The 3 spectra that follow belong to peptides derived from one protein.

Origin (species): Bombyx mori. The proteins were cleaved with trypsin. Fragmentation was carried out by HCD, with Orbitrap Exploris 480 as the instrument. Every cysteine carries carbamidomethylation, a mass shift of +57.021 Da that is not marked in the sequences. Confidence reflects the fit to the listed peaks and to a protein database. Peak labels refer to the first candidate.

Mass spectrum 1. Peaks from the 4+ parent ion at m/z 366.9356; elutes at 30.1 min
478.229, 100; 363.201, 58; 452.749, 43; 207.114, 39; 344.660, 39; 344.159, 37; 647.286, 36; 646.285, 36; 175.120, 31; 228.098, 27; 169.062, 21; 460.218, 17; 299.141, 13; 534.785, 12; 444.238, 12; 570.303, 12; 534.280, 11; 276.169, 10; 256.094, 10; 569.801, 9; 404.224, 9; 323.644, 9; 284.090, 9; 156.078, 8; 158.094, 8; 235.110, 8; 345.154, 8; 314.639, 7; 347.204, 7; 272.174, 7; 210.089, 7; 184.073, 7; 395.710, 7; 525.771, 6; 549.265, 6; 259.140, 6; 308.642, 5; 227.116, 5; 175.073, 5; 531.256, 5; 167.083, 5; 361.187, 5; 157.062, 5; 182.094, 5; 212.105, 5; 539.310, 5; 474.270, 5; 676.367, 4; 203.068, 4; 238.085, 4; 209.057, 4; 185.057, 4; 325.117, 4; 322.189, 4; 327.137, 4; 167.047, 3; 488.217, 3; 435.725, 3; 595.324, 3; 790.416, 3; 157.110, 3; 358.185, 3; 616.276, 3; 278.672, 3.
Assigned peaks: 157.110 is y1-H2O+; 158.094 is y1-NH3+; 175.120 is y1+; 272.174 is y2+; 278.672 is y4++; 299.141 is a2+; 327.137 is b2+; 347.204 is y5++; 395.710 is y6-NH3++; 404.224 is y6++; 444.238 is y7-NH3++; 452.749 is y7++; 525.771 is y8-NH3++; 534.280 is y8++; 534.785 is y8++ isotope; 539.310 is y4-NH3+; 569.801 is y9++; 570.303 is y9++ isotope; 676.367 is y5-NH3+; 790.416 is y6-NH3+
What it could be:
1) YYAYPNHQRPR	0.99

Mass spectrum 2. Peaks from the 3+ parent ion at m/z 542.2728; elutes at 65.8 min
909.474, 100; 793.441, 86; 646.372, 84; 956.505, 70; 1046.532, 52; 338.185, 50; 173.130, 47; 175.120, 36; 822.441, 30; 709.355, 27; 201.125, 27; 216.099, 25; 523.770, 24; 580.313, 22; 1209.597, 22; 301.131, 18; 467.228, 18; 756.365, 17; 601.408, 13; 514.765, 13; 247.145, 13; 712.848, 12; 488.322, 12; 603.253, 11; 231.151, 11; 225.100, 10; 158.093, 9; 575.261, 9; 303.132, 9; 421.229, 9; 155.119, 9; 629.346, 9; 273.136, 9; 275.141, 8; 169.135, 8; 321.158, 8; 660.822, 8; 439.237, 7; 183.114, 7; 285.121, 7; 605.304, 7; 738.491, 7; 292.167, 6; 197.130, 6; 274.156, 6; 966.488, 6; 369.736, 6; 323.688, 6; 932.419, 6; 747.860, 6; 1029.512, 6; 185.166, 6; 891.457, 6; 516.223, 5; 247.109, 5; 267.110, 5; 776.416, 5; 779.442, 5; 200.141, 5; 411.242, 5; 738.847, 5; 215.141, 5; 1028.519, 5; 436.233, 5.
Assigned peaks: 158.093 is y1-NH3+; 173.130 is a2+; 175.120 is y1+; 183.114 is b2-H2O+; 201.125 is b2+; 216.099 is internal SQ; 225.100 is internal HS; 273.136 is internal YH-CO; 285.121 is internal SSQ-H2O; 301.131 is internal YH; 303.132 is internal SSQ; 321.158 is y2-NH3+; 338.185 is y2+; 467.228 is y3+; 514.765 is y8-H2O++; 516.223 is internal SQYH; 523.770 is y8++; 580.313 is y4+; 605.304 is y9++; 660.822 is y10-NH3++; 709.355 is y5+; 712.848 is y11++; 756.365 is y12++; 822.441 is y6+; 891.457 is y7-H2O+; 909.474 is y7+; 1028.519 is y8-H2O+; 1029.512 is y8-NH3+; 1046.532 is y8+; 1209.597 is y9+
What it could be:
1) LSSQYHSLEIEYR	0.99
Likely co-fragmented peptide: KYFPLNFR, charge 2, m/z 542.80; its peaks: 292.167 is b2+; 436.233 is y3+; 439.237 is b3+; 646.372 is y5+; 793.441 is y6+; 956.505 is y7+

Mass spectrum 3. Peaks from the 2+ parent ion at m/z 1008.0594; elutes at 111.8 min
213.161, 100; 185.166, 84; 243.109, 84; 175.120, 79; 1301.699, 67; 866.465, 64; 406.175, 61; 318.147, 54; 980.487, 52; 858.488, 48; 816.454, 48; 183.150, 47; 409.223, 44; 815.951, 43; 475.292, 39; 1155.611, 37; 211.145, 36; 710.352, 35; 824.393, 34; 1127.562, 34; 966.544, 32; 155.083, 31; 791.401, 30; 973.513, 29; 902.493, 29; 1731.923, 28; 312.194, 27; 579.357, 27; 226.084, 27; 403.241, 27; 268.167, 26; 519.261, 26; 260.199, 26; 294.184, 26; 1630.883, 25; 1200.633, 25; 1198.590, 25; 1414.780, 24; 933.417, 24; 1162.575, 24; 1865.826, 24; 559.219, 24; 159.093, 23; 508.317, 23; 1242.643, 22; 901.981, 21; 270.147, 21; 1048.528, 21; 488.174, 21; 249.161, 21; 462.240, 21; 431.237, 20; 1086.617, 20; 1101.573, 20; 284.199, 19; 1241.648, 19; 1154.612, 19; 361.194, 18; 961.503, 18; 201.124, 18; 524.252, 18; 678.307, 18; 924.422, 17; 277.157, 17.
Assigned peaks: 185.166 is a2+; 213.161 is b2+; 260.199 is y2+; 284.199 is b3+; 318.147 is internal PGY; 462.240 is internal FVSQ; 475.292 is y4+; 858.488 is y7+; 866.465 is y15++; 901.981 is y16++; 973.513 is y8+; 1200.633 is y10+; 1301.699 is y11+; 1414.780 is y12+; 1731.923 is y15+
What it could be:
1) VIAPGYITNLDHFVSQLK	0.99

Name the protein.
Histone acetyltransferase type B catalytic subunit (A0A8R2AKD3).

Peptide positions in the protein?
VIAPGYITNLDHFVSQLK (98-115), YYAYPNHQRPR (211-221), LSSQYHSLEIEYR (382-394).

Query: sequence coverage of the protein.
Of the 403 residues in the protein, the peptides cover 42, or 10%.